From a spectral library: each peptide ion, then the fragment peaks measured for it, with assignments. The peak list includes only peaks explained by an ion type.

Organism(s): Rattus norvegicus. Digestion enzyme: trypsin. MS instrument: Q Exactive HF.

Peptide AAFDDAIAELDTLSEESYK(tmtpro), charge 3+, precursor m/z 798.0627
(115.087 65) "a2"
(120.081 323) "imm F"
(136.076 254) "imm Y"
(143.081 65) "b2"
(189.087 105) "internal DT-CO"
(199.071 81) "internal DT-H2O"
(201.087 74) "internal AE"
(217.082 189) "internal DT"
(241.082 44) "internal EE-H2O"
(259.092 47) "internal EE"
(263.103 51) "internal FD"
(300.155 41) "internal DAI"
(302.098 80) "internal DDA"
(305.214 59) "intact tag"
(312.155 127) "internal LDT-H2O"
(314.171 51) "internal IAE"
(328.114 52) "internal SEE-H2O"
(330.166 82) "internal LDT"
(346.125 72) "internal SEE"
(378.130 97) "internal FDD"
(405.177 59) "b4"
(415.182 48) "internal DDAI"
(429.199 59) "internal AELD"
(449.167 112) "internal AFDD"
(451.320 999) "y1"
(502.194 97) "b5-H2O"
(520.204 122) "b5"
(573.231 82) "b6-H2O"
(591.241 220) "b6"
(614.383 703) "y2"
(676.330 58) "a7"
(683.404 51) "y3-H2O"
(686.314 43) "b7-H2O"
(701.415 742) "y3"
(704.325 153) "b7"
(775.362 90) "b8"
(812.447 106) "y4-H2O"
(830.458 370) "y4"
(904.404 156) "b9"
(941.490 56) "y5-H2O"
(959.500 164) "y5"
(1017.489 53) "b10"
(1028.523 119) "y6-H2O"
(1046.533 352) "y6"
(1159.618 48) "y7"
(1215.553 44) "b12-H2O"
Confidence: 0.99

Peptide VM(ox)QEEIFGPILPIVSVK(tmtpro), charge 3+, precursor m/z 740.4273
(120.081 462) "imm F"
(305.215 174) "intact tag"
(310.213 102) "y3-H2O++"
(311.172 105) "b3-CH4SO"
(451.320 999) "y1"
(550.389 238) "y2"
(633.255 125) "b5"
(637.421 598) "y3"
(718.345 78) "a6"
(736.490 494) "y4"
(746.338 201) "b6"
(849.573 75) "y5"
(893.409 97) "b7"
(932.411 67) "b8-H2O"
(946.627 510) "y6"
(950.429 361) "b8"
(1160.566 91) "b10"
Confidence: 0.99